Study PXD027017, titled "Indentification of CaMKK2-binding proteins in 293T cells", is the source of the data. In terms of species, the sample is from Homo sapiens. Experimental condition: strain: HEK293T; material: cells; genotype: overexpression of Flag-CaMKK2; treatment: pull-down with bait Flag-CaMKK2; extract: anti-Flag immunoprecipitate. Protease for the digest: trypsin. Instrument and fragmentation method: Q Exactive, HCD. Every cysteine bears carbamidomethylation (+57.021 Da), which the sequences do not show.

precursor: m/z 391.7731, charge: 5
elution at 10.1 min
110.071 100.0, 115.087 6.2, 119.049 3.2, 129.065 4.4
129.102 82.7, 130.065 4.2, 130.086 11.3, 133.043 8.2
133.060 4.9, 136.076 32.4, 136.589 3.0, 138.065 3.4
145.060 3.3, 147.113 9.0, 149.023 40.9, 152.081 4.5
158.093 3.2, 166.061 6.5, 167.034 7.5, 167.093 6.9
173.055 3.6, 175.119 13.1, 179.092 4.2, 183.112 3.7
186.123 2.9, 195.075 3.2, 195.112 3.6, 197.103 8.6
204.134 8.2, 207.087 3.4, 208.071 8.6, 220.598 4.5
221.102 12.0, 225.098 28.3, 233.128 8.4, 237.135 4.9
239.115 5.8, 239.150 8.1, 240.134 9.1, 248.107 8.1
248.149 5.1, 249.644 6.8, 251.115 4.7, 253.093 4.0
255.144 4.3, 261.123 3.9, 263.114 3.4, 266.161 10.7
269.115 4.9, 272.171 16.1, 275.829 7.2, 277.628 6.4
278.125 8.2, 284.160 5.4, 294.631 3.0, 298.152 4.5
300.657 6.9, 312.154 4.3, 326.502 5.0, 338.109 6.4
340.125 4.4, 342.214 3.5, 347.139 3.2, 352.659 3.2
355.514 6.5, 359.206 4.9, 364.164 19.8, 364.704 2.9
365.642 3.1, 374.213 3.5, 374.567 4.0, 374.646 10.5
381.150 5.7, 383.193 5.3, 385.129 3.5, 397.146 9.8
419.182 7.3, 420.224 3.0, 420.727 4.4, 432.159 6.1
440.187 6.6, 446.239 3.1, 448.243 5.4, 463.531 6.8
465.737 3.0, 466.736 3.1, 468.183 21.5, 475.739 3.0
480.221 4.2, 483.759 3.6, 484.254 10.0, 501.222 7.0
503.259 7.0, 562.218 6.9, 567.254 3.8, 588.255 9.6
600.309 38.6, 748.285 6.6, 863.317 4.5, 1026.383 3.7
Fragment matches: immonium H (110.07) | y1-H2O+ (129.10) | y1-NH3+ (130.09) | immonium C(cam) (133.04) | immonium Y (136.08) | y1+ (147.11) | y2-H2O+ (186.12) | a2+ (197.10) | y2+ (204.13) | b2-H2O+ (207.09) | b2+ (225.10) | y4++ (251.12) | y5++ (294.63) | b3+ (340.13) | y3-NH3+ (347.14) | b7++ (352.66) | y3+ (364.16) | y6-H2O++ (365.64) | y6++ (374.65) | internal HDGA (381.15) | internal CSH (385.13) | b4+ (397.15) | y7++ (432.16) | a5+ (440.19) | y11+++ (463.53) | b5+ (468.18) | y4+ (501.22) | y9++ (562.22) | b6+ (567.25) | y5+ (588.26) | y6+ (748.29) | y7+ (863.32) | y8+ (1026.38)
Shortlist:
- SHDGAVHKPYN(+0.98)CSHCGK, probability 99%
Modified residues: deamidation on N11
Chemical formula: C80H119N27O27S2
Bond coverage: 15 of 16
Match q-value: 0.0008
Organism: Homo sapiens
Measured neutral mass: 1953.829 Da